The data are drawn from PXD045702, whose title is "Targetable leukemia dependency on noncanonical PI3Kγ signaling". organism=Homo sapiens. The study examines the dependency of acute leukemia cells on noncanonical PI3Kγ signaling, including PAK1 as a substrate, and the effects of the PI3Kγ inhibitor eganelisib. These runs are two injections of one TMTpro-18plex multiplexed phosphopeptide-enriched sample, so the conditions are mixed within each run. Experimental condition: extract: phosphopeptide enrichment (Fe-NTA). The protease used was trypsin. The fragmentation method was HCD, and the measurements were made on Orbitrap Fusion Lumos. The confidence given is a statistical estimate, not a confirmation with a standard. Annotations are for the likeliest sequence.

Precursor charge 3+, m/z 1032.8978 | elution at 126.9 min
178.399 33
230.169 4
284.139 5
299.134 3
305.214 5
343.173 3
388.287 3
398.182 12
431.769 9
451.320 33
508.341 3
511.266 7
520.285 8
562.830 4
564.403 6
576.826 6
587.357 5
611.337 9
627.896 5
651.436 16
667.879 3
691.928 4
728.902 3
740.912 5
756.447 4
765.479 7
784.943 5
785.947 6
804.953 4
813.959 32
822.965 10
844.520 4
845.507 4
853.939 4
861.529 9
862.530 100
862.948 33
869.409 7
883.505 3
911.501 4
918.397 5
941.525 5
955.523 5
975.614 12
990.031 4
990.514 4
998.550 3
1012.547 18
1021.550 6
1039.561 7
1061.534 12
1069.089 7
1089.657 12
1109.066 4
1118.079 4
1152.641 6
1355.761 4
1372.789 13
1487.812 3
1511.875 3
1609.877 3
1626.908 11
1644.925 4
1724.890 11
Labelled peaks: 451.32 (y1); 564.40 (y2); 651.44 (y3); 765.48 (y4); 862.53 (y5); 431.77 (y5++); 975.61 (y6); 1089.66 (y7); 1372.79 (y9); 1487.81 (y10); 343.17 (b3++); 911.50 (b5); 1039.56 (b6); 520.29 (b6++); 1152.64 (b7); 576.83 (b7++); 740.91 (b10++); 1724.89 (b12); 862.95 (b12++); 1061.53 (b15++); 1118.08 (b16++); 844.52 (y5-H2O); 845.51 (y5-NH3); 1355.76 (y9-NH3); 587.36 (b3-H3PO4); 1021.55 (b6-H2O); 611.34 (b8-H2O++); 627.90 (b9-H3PO4++); 667.88 (b9-H2O++); 691.93 (b10-H3PO4++); 1511.88 (b11-H3PO4); 756.45 (b11-H3PO4++); 1626.91 (b12-H3PO4); 813.96 (b12-H3PO4++); 853.94 (b12-H2O++); 955.52 (b14-H3PO4++); 1012.55 (b15-H3PO4++); 1069.09 (b16-H3PO4++); 1109.07 (b16-H2O++); 883.51 (a5); 284.14 (internal PW); 299.13 (internal PNS); 398.18 (internal PWN); 511.27 (internal PWNL); 305.21 (whole tag)
Best match: [+304.2071]-GRS[+79.9663]LIQISIQEDPWNLPNSIK[+304.2071] (confidence 99%)
Monoisotopic mass: 3095.6666 Da | Precursor mass error: +1.6 ppm | Share of listed intensity explained: 80% | Cleavages seen: 14 of 20 | Observed mass: 3095.672 Da | Order not shown by the fragments: G1-S3, S8-Q10, P13-W14